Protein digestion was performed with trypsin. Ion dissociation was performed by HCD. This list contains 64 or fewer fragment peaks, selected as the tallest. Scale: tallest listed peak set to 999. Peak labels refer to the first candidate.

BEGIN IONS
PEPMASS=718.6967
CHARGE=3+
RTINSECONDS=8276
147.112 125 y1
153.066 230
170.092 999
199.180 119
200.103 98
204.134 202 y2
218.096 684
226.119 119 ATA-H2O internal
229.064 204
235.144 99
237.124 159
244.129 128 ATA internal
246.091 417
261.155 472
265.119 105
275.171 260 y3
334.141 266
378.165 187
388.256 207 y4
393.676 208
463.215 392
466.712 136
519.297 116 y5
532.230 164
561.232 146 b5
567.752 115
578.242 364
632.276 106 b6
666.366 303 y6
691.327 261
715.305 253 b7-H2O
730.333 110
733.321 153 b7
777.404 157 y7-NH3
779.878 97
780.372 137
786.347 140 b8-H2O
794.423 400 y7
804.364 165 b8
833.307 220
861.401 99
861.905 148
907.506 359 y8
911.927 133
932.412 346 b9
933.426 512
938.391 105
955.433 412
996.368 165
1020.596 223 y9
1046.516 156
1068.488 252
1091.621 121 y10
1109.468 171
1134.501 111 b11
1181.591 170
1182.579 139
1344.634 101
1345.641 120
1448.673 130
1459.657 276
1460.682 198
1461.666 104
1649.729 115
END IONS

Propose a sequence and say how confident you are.
VAM(+15.99)QDATAQMALLQFMLAGK (confidence 0.99)

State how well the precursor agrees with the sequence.
The calculated value is m/z 718.6967, and the resulting error is 0.0 ppm.

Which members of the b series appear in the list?
b5, b6, b7, b8, b9 and b11.

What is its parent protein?
Aconitate hydratase A (AZI87_01405, A0A162GEI8, Bdellovibrio bacteriovorus), residues 67 to 86; it is shared, with other genes numbering 3.

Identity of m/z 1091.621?
The signal at m/z 1091.621 is annotated y10: the last 10 residues (ALLQFMLAGK), charge 1+.